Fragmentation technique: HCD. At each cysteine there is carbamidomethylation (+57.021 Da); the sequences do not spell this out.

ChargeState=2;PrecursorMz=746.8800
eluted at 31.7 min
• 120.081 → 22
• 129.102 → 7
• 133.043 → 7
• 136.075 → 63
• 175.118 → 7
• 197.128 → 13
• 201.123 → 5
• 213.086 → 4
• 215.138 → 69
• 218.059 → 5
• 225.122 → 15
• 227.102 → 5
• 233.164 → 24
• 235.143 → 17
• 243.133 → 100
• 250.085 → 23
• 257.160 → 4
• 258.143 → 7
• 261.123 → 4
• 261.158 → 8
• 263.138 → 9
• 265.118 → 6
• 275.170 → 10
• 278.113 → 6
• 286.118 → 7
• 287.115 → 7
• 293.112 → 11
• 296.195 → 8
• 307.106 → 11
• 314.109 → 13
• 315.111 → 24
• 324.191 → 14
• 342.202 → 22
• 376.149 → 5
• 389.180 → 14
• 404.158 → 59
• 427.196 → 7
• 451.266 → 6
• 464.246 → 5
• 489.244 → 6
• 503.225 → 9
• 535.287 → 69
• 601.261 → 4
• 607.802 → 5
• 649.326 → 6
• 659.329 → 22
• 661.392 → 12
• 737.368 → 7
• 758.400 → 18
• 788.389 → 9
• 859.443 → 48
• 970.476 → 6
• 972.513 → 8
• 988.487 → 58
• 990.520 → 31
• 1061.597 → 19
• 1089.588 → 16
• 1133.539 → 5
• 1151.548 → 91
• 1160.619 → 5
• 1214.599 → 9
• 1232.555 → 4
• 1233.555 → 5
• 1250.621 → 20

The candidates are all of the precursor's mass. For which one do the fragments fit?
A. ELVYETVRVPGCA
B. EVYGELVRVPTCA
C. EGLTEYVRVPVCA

Candidate A: ELVYETVRVPGCA.

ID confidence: near certain, 99%
Annotation: 250.085: y_2 +CA | 307.106: y_3 +G | 404.158: y_4 +P | 503.225: y_5 +V | 659.329: y_6 +R | 758.400: y_7 +V | 859.443: y_8 +T | 988.487: y_9 +E | 1151.548: y_10 +Y | 1250.621: y_11 +V | 243.133: b_2 +EL | 342.202: b_3 +V | 990.520: b_8 | 1089.588: b_9 +V | 970.476: y_9-18 | 1133.539: y_10-18 | 225.122: b_2-18 | 324.191: b_3-18 | 972.513: b_8-18 | 215.138: a_2 | 1061.597: a_9 | 197.128: int. VP | 201.123: int. TV | 218.059: int. GC | 235.143: int. VY-28 | 263.138: int. VY | 265.118: int. YE-28 | 293.112: int. YE | 315.111: int. PGC | 133.043: Imm-C(cam) | 136.075: Imm-Y